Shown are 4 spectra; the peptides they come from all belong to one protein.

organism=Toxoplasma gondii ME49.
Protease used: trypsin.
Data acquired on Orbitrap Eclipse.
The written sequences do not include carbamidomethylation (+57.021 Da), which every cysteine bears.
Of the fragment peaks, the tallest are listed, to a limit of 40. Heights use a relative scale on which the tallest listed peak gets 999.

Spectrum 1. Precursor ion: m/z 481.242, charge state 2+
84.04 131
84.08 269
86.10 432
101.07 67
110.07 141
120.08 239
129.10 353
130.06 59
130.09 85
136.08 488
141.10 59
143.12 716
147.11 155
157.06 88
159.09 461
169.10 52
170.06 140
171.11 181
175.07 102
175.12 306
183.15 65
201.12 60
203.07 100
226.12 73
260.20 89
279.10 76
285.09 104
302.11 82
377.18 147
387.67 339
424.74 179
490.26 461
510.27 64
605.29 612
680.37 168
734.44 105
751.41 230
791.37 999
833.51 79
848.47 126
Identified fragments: 791.37 [y(6)], 143.12 [a(2)], 605.29 [y(5)], 159.09 [W immonium], 490.26 [y(4)], 86.10 [L/I immonium], 387.67 [y(6)-NH3 2+], 175.12 [y(1)], 171.11 [b(2)], 377.18 [y(3)], 175.07 [internal SD-CO], 203.07 [internal SD], 302.11 [internal WD], 201.12 [internal LS]
Proposed peptide: AVWDLSDR
Conf.: 0.99

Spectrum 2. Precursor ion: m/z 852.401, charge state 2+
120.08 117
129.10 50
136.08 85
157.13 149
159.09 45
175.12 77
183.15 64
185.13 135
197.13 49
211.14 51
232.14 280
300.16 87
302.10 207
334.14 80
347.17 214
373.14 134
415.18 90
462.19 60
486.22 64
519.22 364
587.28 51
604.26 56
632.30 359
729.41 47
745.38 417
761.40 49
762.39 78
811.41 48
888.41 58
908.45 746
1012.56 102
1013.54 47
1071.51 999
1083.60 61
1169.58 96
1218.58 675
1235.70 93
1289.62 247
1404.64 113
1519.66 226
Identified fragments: 1071.51 [y(9)], 908.45 [y(8)], 1218.58 [y(10)], 745.38 [y(7)], 519.22 [y(5)], 632.30 [y(6)], 232.14 [y(2)], 1289.62 [y(11)], 1519.66 [y(13)], 347.17 [y(3)], 302.10 [internal ADD], 157.13 [a(2)], 185.13 [b(2)], 373.14 [internal ADDA], 120.08 [F immonium], 1404.64 [y(12)], 415.18 [b(4)], 300.16 [b(3)], 136.08 [Y immonium], 334.14 [internal DAF], 175.12 [y(1)], 486.22 [b(5)], 462.19 [y(4)]
Proposed peptide: LADDAFYYILGDDGR
Conf.: 0.99

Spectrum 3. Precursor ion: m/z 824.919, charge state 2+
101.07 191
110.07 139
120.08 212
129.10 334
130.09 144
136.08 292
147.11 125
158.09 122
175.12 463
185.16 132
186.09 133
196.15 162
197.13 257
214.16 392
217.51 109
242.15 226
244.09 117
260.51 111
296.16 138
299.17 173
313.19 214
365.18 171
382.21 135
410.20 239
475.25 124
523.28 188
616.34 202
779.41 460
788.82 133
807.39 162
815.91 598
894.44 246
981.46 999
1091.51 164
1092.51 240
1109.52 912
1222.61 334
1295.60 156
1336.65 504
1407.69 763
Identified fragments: 981.46 [y(8)], 1109.52 [y(9)], 1407.69 [y(12)], 815.91 [parent-H2O 2+], 1336.65 [y(11)], 175.12 [y(1)], 779.41 [y(6)], 214.16 [a(2)], 1222.61 [y(10)], 136.08 [Y immonium], 894.44 [y(7)], 410.20 [b(4)-NH3], 242.15 [b(2)], 313.19 [b(3)], 616.34 [y(5)], 101.07 [a(1)], 523.28 [b(5)-NH3], 1091.51 [y(9)-H2O], 296.16 [b(3)-NH3], 186.09 [internal AN], 158.09 [y(1)-NH3]
Proposed peptide: QLANLQSDYEALQR
Conf.: 0.99

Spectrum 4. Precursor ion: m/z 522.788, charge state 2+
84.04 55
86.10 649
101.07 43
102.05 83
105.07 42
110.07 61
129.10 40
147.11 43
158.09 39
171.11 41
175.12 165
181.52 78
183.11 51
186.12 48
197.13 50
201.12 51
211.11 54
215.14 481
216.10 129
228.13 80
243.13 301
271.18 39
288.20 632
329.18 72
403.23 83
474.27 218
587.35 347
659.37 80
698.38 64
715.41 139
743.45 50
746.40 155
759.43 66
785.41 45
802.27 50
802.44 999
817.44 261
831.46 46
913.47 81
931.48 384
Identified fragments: 802.44 [y(7)], 86.10 [L/I immonium], 288.20 [y(2)], 215.14 [a(2)], 931.48 [y(8)], 587.35 [y(5)], 243.13 [b(2)], 474.27 [y(4)], 175.12 [y(1)], 715.41 [y(6)], 216.10 [internal SQ], 403.23 [y(3)], 102.05 [E immonium], 913.47 [y(8)-H2O], 329.18 [internal SQL], 698.38 [y(6)-NH3], 84.04 [E-H2O immonium], 785.41 [y(7)-NH3], 101.07 [Q immonium], 158.09 [y(1)-NH3], 271.18 [y(2)-NH3]
Proposed peptide: LESQLADLR
Conf.: 0.99

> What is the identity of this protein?
Uncharacterized protein (TGME49_313480, S8ERD7).

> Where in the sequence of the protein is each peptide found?
QLANLQSDYEALQR (92-105), LESQLADLR (281-289), AVWDLSDR (326-333), LADDAFYYILGDDGR (860-874).

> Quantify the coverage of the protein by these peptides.
Of the 1381 residues in the protein, the peptides cover 46, or 3%.